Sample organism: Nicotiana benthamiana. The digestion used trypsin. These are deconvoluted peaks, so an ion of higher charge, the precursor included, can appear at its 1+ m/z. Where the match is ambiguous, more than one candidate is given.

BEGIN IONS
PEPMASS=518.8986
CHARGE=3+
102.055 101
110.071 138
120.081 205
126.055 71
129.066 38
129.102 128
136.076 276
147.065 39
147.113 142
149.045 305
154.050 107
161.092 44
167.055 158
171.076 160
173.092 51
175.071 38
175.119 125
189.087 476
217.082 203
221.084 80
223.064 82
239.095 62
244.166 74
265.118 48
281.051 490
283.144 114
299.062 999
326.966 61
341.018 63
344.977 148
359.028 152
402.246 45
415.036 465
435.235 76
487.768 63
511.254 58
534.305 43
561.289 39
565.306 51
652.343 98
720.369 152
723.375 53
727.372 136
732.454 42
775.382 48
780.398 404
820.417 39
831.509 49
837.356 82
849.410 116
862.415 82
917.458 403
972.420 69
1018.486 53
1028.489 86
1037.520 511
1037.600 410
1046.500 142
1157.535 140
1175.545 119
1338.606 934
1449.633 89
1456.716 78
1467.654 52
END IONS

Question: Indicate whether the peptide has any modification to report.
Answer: Nope.

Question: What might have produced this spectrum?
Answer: SEYEEHGASYVQR (confidence 99%)

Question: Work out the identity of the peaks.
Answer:
102.055,imm E
110.071,imm H
136.076,imm Y
175.119,y(1)+
189.087,a(2)+
217.082,b(2)+
402.246,y(3)+
565.306,y(4)+
652.343,y(5)+
723.375,y(6)+
780.398,y(7)+
917.458,y(8)+
1028.489,y(9)-H2O+
1046.500,y(9)+
1157.535,y(10)-H2O+
1175.545,y(10)+
1338.606,y(11)+
1449.633,y(12)-H2O+
1467.654,y(12)+